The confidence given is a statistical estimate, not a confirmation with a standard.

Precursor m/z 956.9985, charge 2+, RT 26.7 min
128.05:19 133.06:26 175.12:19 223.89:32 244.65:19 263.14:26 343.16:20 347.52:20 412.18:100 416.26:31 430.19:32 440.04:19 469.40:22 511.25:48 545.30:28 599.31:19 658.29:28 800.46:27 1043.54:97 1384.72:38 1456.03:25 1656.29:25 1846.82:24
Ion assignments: 175.12 (y1 +R), 416.26 (y3 +IQ), 545.30 (y4 +E), 800.46 (y7 +ALA), 1043.54 (y9 +NE), 1384.72 (y12 +ELV), 343.16 (b3 +(fo)-TVN), 430.19 (b4 +S), 658.29 (b6 +VE), 599.31 (y5-NH3), 412.18 (b4-H2O), 511.25 (b5-H2O)
Leading candidate: (fo)-TVNSVELVNEALAEIQR (very likely)
Calculated mass: 1911.9902 Da
Intensity explained: 65%
Bonds covered: 9 of 16
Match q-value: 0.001
From protein: Acetylornithine deacetylase (argE, P54638)
Precursor neutral mass: 1911.982 Da
Order taken from the database: T1-N3, L7-V8, N9-E10, A11-A13, I15-Q16

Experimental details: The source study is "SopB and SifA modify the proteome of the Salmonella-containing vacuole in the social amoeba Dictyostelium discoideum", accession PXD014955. The study covers Dictyostelium discoideum and Salmonella enterica subsp. enterica serovar Typhimurium str. 14028S. Conditions of this sample: fraction: gel slice 5. enzyme=trypsin. Mass spectrometer: Q Exactive. Fragmentation method: HCD.